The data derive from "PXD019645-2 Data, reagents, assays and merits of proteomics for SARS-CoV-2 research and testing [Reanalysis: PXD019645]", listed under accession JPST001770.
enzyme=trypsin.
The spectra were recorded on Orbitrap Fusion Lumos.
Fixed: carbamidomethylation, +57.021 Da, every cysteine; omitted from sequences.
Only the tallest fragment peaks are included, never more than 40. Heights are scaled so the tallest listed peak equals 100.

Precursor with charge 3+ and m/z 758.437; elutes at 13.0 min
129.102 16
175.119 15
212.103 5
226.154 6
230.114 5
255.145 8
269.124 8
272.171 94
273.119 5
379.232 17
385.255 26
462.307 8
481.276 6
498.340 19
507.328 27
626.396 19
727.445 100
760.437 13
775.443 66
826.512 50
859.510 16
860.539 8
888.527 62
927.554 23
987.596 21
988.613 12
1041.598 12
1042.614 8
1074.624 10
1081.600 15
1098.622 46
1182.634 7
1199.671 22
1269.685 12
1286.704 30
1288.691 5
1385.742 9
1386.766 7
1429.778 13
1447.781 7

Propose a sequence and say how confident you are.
{"KPPALPNGIVSTGNTVTQLIPR": "almost certain, 99%"}

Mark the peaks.
175.12 -> y1; 212.10 -> PN internal; 226.15 -> b2; 230.11 -> TQ internal; 255.15 -> y2-NH3; 269.12 -> PNG internal; 272.17 -> y2; 273.12 -> TGN internal; 379.23 -> PPAL internal; 385.26 -> y3; 481.28 -> PNGIV internal; 498.34 -> y4; 507.33 -> b5; 626.40 -> y5; 727.45 -> y6; 775.44 -> b8; 826.51 -> y7; 888.53 -> b9; 927.55 -> y8; 987.60 -> b10; 1041.60 -> y9; 1074.62 -> b11; 1081.60 -> y10-NH3; 1098.62 -> y10; 1182.63 -> y11-NH3; 1199.67 -> y11; 1269.69 -> y12-NH3; 1286.70 -> y12; 1429.78 -> b15-H2O; 1447.78 -> b15